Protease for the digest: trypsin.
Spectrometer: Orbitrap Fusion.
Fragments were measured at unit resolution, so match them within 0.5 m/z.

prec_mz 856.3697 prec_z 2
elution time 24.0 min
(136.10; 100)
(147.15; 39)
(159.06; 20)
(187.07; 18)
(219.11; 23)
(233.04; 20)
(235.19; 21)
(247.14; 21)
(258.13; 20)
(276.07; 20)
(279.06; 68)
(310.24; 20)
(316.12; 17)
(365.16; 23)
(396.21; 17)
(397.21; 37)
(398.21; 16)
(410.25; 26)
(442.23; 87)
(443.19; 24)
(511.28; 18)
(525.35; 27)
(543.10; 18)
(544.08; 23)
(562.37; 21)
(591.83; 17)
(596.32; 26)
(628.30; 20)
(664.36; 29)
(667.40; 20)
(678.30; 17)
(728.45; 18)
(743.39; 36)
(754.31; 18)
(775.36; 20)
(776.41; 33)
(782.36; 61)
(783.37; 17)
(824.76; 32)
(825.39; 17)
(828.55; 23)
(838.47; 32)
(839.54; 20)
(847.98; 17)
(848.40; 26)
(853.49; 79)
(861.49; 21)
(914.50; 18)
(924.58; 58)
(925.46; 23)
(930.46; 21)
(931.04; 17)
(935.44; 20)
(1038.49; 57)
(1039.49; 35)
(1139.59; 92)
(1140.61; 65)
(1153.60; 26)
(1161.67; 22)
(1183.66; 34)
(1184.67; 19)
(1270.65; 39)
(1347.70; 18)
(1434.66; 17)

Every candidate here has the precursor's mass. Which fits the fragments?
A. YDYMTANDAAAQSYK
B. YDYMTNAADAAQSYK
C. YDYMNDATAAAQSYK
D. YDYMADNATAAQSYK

It is B, YDYMTNAADAAQSYK. Ion matches (b and y): 12 for A, 15 for B, 11 for C and 11 for D.

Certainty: 0.99
Peak identities:
- y1, 147.15
- b2, 279.06
- y2, 310.24
- y3, 397.21
- b3, 442.23
- b3 13C, 443.19
- y4, 525.35
- y5, 596.32
- y6, 667.40
- y7, 782.36
- y7 13C, 783.37
- y8, 853.49
- y9, 924.58
- y9 13C, 925.46
- b8, 930.46
- y10, 1038.49
- y10 13C, 1039.49
- y11, 1139.59
- y11 13C, 1140.61
- y12, 1270.65